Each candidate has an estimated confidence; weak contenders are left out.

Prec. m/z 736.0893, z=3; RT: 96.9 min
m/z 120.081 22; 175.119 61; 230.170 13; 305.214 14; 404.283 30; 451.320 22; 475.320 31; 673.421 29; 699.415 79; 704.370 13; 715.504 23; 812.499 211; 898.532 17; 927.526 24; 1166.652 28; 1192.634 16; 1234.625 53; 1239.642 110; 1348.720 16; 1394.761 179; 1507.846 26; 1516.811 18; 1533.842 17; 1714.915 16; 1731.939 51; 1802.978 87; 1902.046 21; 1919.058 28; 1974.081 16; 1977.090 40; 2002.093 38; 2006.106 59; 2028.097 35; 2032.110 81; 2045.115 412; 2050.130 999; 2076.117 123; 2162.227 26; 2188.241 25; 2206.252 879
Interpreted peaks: -
Peptide matches: unknown
Neutral mass: 2205.246 Da

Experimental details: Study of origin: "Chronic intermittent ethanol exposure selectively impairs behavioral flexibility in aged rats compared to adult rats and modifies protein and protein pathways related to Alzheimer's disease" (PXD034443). The sample under study is from Rattus norvegicus. The proteins had been digested by trypsin. The instrument was Q Exactive HF.